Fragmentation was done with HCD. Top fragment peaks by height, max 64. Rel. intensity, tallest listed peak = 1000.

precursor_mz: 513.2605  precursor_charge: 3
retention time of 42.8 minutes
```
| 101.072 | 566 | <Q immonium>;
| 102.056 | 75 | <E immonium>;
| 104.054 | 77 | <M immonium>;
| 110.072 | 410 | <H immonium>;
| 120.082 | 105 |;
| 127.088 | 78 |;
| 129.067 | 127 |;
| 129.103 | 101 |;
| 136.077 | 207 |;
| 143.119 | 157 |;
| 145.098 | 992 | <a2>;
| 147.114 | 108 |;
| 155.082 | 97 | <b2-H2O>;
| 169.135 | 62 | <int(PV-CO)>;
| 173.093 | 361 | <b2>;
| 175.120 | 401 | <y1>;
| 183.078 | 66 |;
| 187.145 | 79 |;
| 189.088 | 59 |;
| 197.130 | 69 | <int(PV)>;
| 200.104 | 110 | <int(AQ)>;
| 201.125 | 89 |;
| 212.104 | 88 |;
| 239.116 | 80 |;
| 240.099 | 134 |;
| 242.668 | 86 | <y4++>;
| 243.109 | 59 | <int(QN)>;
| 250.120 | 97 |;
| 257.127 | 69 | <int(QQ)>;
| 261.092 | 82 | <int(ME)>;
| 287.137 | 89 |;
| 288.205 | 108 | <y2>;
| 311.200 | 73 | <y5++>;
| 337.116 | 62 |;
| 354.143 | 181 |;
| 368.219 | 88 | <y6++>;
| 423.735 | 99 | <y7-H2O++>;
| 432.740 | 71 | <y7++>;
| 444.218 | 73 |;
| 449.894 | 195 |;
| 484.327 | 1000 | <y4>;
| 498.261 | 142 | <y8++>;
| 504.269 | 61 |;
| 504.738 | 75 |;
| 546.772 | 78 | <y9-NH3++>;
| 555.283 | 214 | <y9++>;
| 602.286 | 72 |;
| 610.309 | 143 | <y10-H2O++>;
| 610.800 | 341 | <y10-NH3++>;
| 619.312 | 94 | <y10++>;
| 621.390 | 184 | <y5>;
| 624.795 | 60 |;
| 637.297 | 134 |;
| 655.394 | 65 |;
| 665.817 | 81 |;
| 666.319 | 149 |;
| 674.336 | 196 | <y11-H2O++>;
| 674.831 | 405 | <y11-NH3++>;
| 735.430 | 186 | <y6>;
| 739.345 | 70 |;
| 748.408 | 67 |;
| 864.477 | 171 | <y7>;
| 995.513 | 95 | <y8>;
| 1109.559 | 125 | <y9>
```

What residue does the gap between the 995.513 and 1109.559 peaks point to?
The difference is 114.046, which corresponds to asparagine (N), residue mass 114.043.

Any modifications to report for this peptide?
No.

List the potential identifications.
TAQQNMENHPVIR
Confidence in the match: firm

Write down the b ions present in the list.
b2.